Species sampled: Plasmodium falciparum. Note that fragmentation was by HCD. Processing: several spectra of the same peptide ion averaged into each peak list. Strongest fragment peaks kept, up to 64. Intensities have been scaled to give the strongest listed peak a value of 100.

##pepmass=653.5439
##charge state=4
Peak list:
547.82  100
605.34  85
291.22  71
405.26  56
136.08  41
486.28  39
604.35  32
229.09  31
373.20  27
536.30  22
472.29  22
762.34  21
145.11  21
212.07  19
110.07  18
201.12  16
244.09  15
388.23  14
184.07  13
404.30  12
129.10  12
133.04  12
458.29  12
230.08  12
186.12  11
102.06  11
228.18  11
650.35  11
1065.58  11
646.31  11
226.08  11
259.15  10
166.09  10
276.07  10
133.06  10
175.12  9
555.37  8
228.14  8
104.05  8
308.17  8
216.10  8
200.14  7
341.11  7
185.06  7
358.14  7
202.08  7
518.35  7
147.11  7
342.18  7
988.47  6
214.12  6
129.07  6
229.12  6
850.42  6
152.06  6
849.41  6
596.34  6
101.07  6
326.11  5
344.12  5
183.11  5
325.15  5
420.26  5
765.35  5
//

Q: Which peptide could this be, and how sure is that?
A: [+144.1021]-NNIC[+57.0215]DINNENVEC[+57.0215]NNNMNK[+144.1021]
Match probability: 0.99

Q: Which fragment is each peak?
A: 291.22 is y(1), 405.26 is y(2), 486.28 is b(3), 373.20 is b(2), 536.30 is y(3), 145.11 is whole tag, 388.23 is y(2)-NH3, 133.04 is imm C(cam), 458.29 is a(3), 102.06 is imm E, 650.35 is y(4), 646.31 is b(4), 259.15 is b(1), 104.05 is imm M, 358.14 is NNE internal, 342.18 is INN internal, 988.47 is b(7)

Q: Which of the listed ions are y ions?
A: y1, y2, y3 and y4.

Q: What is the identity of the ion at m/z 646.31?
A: The annotation at m/z 646.31 is b(4), which stands for the first 4 residues (NNIC), charge 1+.

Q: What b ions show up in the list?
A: b1, b2, b3, b4 and b7.